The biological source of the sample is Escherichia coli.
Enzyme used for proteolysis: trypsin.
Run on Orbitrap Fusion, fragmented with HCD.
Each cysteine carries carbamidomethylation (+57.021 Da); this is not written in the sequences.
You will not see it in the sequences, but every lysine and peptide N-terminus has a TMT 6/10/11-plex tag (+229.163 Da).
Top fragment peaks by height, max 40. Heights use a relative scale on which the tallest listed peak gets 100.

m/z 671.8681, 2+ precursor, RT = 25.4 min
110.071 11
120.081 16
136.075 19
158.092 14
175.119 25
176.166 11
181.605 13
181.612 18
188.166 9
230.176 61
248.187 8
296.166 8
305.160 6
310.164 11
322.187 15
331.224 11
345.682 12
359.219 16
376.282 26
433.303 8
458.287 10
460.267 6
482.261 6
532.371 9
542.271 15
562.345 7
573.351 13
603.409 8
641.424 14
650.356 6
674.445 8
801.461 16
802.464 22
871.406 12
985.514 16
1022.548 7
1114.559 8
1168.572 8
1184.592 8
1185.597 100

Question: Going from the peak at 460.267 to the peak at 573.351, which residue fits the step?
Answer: The observed gap, 113.084, agrees with the residue mass of leucine or isoleucine (L/I), 113.084.

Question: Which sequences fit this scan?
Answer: {"ETLVEYGFR": "99%"}

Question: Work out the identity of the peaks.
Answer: Imm-F (120.081), Imm-Y (136.075), y1-NH3 (158.092), y1 (175.119), y2-NH3 (305.160), y2 (322.187), a1 (331.224), b1 (359.219), b2 (460.267), y4 (542.271), b3 (573.351), b5 (801.461)

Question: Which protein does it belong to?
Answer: UvrABC system protein B (uvrB, P0A8F9), residues 359 to 367.